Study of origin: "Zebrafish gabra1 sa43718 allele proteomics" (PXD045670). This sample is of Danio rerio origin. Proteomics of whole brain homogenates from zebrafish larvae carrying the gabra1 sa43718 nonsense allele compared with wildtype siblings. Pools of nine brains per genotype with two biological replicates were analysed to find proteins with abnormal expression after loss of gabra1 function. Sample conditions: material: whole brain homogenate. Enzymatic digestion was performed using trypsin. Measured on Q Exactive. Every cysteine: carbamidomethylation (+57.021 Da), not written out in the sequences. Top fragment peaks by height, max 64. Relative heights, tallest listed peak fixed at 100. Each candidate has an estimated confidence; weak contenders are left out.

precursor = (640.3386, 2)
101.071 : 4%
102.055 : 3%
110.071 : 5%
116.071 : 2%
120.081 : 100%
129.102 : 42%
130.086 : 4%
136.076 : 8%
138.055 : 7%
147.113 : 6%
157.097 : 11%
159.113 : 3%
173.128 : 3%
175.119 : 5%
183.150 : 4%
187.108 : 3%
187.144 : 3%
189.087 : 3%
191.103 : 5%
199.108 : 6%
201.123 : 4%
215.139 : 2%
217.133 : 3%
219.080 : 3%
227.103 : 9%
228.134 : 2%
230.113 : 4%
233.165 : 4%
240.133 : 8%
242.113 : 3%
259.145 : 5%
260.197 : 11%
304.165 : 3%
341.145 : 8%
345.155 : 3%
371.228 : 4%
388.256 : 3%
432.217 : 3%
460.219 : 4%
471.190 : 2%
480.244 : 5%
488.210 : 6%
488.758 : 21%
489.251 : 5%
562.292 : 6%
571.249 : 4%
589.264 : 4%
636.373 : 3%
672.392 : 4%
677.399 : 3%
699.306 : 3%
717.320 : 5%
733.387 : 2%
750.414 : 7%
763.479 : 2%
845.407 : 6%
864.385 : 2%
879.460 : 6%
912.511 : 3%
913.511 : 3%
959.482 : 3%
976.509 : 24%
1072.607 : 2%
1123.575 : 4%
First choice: GVFPENFTQKL
Confidence in the match: 99%
Modified residues: none
Elemental formula: C60H90N14O17
Monoisotopic mass: 1278.6608 Da
Matched intensity: 68%
Bond coverage: 7 of 10
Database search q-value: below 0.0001
From protein: Bridging integrator 1b (bin1b, A0A2R8QMI5)
Residues: 566-576
Taxon: Danio rerio
Measured neutral mass: 1278.663 Da
Order not shown by the fragments: G1-V2, F7-T8, K10-L11
Explained peaks:
Imm-Q	101.071
Imm-E	102.055
Imm-F	120.081
a2	129.102
b2	157.097
int PE-CO	199.108
int PE	227.103
int TQ	230.113
y2	260.197
b3	304.165
int PEN	341.145
y3-NH3	371.228
y3	388.256
y8-NH3++	480.244
int FPEN	488.210
y8++	488.758
y9++	562.292
int PENFT	589.264
y5	636.373
int PENFTQ	717.320
y6-NH3	733.387
y6	750.414
y7	879.460
y8-NH3	959.482
y8	976.509
y9	1123.575